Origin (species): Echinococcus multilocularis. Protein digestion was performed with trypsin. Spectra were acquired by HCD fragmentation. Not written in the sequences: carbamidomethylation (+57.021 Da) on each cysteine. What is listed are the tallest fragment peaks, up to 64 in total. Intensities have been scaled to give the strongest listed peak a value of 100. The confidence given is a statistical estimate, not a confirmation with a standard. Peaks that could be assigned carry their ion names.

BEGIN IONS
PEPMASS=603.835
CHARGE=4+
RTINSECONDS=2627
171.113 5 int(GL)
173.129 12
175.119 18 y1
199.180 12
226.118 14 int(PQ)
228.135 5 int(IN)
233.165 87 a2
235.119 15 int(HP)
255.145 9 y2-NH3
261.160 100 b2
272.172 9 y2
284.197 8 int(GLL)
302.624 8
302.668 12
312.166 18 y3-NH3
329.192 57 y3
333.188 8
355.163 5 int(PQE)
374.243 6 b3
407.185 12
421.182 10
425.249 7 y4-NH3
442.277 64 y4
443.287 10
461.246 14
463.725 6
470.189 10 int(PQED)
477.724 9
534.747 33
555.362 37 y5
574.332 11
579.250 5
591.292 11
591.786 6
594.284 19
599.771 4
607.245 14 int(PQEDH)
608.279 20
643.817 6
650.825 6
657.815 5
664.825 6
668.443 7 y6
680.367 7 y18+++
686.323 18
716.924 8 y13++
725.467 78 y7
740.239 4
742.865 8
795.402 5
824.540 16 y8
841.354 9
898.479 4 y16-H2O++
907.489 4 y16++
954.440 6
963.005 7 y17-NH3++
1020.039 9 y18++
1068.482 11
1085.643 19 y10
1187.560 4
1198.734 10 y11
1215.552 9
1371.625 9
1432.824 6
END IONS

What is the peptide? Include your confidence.
IFIPQEDHPHINFVGLLIGPR (prob. 99%)

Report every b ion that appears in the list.
b2 and b3.

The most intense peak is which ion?
It is b2 at m/z 261.160: the first 2 residues (IF), charge 1+.

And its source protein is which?
Branchpoint-bridging protein (A0A068Y7E6), residues 152 to 172.

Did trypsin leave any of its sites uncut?
It has none.